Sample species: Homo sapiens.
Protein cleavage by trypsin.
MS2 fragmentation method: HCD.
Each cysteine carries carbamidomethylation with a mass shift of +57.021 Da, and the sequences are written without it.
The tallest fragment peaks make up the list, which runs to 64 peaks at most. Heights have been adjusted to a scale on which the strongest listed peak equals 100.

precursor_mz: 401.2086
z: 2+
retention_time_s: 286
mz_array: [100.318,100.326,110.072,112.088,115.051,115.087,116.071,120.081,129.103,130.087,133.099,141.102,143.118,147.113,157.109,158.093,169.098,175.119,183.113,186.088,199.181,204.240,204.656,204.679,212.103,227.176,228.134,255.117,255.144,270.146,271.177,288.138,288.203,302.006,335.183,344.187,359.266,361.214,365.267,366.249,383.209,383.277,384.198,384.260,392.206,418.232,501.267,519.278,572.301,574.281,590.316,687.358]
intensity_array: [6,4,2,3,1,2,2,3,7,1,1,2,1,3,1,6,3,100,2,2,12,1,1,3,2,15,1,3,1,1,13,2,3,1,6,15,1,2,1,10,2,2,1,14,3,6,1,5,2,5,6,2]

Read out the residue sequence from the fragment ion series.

Precursor record: m/z 401.2086 | charge 2+ | neutral mass 800.403 Da.

y ladder, starting at 19.018 for water plus a proton, read from the C-terminus:
y1 147.113: +128.095 = K
y? 418.232: +271.119 = a gap consistent with D + R
y? 519.278: +101.046 = T
y? 590.316: +71.038 = A
Delta mass, final y ion to intact peptide (MH+): 211.09 = a gap consistent with N + P

b ladder, read from the N-terminal end, beginning with a proton (1.007):
b? 115.051: +114.044 = maybe N, or G + G
b? 212.103: +97.052 = P

That gives <114.044>PAT<271.119>K; these steps do not settle the rest.

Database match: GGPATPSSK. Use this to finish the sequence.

114.044 Da is GG, whose residues add up to 114.043.
271.119 Da is PSS, whose residues add up to 271.117.
Peptide mass: 800.403 Da (calculated).

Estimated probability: 99%
Labelled peaks:
115.051: b2
129.103: y1-H2O
130.087: y1-NH3
147.113: y1
212.103: b3
335.183: y7-H2O²⁺
344.187: y7²⁺
392.206: precursor-H2O²⁺
418.232: y4
501.267: y5-H2O
519.278: y5
572.301: y6-H2O
590.316: y6